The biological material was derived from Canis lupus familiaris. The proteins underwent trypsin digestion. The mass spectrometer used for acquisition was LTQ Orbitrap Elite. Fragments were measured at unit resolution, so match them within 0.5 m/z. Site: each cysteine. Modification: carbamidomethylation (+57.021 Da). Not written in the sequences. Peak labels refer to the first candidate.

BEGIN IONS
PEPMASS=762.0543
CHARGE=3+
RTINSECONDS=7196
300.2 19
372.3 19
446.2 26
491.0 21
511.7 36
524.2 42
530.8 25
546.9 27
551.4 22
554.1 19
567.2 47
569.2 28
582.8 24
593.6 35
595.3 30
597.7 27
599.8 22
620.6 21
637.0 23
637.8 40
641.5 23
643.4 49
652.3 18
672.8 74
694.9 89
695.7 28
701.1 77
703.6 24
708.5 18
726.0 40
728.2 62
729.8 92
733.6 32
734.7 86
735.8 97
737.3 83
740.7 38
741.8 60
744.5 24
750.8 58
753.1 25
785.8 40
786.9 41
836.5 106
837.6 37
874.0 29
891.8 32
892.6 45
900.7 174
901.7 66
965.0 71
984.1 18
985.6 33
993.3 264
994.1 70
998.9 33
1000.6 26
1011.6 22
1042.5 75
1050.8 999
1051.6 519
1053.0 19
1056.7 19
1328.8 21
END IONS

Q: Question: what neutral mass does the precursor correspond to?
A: The expression (m/z − 1.00728) × 3 evaluates to 2283.141 Da.

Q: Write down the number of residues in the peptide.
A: It has 20 residues.

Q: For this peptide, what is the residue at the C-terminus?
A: The residue is lysine (K).

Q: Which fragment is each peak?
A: 372.3 is y3; 1000.6 is y8; 672.8 is y11(2+); 729.8 is y12(2+); 785.8 is y13(2+); 836.5 is y14(2+); 900.7 is y15(2+); 993.3 is y17(2+); 1050.8 is y18(2+); 300.2 is b3; 1011.6 is b10; 694.9 is y18-H2O(3+)

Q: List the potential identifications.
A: AIDGQQTIIACIESHQFQPK (99%)

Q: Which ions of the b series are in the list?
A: b3 and b10.

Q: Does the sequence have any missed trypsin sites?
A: None.